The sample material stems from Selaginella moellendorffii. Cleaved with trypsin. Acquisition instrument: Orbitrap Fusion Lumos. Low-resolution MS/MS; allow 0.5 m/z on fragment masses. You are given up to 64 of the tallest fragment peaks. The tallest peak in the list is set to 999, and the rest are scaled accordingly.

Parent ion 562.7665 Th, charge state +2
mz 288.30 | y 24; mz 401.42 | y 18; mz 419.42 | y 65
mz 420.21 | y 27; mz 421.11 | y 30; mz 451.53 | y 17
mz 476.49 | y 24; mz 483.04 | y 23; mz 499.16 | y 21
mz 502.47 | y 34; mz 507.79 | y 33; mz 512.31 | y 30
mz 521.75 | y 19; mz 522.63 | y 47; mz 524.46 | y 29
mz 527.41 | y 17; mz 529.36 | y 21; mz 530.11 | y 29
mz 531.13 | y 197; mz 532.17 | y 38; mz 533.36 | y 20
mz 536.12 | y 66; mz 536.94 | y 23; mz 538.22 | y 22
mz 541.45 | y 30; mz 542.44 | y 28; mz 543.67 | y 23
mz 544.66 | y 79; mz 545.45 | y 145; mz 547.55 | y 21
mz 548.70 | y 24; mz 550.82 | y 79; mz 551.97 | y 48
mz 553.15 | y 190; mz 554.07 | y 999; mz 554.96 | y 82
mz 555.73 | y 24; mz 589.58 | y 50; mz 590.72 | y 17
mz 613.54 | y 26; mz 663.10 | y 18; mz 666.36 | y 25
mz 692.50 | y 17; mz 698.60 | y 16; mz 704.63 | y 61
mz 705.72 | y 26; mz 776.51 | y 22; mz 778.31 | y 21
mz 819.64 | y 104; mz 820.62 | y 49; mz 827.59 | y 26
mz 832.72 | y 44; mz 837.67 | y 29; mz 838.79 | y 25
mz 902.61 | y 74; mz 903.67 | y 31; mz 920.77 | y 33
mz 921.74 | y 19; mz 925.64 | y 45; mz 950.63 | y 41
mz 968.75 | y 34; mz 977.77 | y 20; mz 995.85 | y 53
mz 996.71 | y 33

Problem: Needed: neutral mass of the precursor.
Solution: Mass (neutral) 1123.518 Da, computed as (m/z − 1.00728) × 2.

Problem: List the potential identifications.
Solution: M[Oxidation]GTDDSTLIR
ID confidence: 0.99
Alternatives: -

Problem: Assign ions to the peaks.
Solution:
mz,ion
502.47,y4
589.58,y5 +S
704.63,y6 +D
819.64,y7 +D
920.77,y8 +T
950.63,b9
902.61,y8-H2O
554.07,p-H2O²⁺
590.72,y5 M+1
705.72,y6 M+1
820.62,y7 M+1
921.74,y8 M+1